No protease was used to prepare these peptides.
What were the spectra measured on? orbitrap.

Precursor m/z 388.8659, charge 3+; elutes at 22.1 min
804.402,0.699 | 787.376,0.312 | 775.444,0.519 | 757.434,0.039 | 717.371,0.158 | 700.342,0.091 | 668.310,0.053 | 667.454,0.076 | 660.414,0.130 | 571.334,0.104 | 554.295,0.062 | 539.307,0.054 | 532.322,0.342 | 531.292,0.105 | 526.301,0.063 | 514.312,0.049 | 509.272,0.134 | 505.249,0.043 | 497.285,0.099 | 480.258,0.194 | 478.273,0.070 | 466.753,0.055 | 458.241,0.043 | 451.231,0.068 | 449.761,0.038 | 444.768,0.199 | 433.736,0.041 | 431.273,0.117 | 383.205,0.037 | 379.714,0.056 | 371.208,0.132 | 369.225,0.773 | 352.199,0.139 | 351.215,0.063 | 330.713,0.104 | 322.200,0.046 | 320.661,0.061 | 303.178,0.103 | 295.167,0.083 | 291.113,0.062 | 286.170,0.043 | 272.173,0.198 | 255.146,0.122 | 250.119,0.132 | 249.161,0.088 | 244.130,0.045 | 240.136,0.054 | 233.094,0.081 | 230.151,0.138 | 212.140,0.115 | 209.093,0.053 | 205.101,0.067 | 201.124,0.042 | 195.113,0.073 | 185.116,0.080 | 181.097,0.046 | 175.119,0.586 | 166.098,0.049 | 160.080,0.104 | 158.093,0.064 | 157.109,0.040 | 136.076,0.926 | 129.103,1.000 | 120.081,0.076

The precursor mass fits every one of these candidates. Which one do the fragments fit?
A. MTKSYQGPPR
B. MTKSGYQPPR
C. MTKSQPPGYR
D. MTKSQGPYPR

MTKSGYQPPR, choice B. Number of matched b and y ions: 10 for A, 12 for B, 6 for C and 7 for D.

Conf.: high
Assigned peaks: 175.119 -> y1; 272.173 -> y2; 369.225 -> y3; 185.116 -> y3(2+); 497.285 -> y4; 717.371 -> y6; 804.402 -> y7; 466.753 -> y8(2+); 233.094 -> b2; 181.097 -> b3(2+); 505.249 -> b5; 668.310 -> b6; 157.109 -> y1-H2O; 158.093 -> y1-NH3; 255.146 -> y2-NH3; 351.215 -> y3-H2O; 352.199 -> y3-NH3; 480.258 -> y4-NH3; 700.342 -> y6-NH3; 787.376 -> y7-NH3; 458.241 -> y8-NH3(2+); 205.101 -> a2; 195.113 -> internal PP; 212.140 -> internal TK-H2O; 230.151 -> internal TK; 136.076 -> immonium Y